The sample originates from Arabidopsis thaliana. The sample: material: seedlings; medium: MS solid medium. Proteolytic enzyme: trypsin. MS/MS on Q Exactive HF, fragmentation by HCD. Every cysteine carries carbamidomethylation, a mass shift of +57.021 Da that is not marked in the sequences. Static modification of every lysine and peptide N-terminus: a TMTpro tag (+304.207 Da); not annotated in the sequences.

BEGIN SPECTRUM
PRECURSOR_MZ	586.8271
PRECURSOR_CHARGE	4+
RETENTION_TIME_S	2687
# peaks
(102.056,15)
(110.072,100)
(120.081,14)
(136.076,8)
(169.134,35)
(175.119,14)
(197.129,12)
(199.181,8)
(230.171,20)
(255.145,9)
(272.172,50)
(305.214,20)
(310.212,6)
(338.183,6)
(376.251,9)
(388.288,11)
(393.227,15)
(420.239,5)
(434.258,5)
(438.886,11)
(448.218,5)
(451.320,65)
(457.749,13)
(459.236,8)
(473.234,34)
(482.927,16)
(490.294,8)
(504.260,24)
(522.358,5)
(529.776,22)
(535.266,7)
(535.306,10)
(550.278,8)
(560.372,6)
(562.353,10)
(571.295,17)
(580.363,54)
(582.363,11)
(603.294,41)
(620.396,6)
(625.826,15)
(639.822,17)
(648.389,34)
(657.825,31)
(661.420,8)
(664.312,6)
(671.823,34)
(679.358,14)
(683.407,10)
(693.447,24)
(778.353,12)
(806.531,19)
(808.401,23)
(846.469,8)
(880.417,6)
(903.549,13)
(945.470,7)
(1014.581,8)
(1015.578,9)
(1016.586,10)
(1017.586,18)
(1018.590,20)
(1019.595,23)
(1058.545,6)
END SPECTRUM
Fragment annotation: H immonium (110.072); y1+ (451.320); y2+ (580.363); b8++ (603.294); internal-PV-CO (169.134); b9++ (671.823); b6++ (473.234); y3+ (693.447); b5+ (808.401); b7++ (529.776); intact tag (305.214); y4+ (806.531); E immonium (102.056); b4+ (679.358); internal-PV (197.129); y2-H2O+ (562.353); b1+ (376.251); internal-PVL (310.212); b7+ (1058.545); b9+++ (448.218)
ID: ASSEEHLM(ox)HPVLIEK
How sure: 0.99
Chemical formula: C91[13C]14H172N22[15N]4O31S
Calculated monoisotopic mass: 2343.2754 Da
Mass error: +1.7 ppm
Explained intensity: 49%
Backbone bonds with an ion: 11 of 14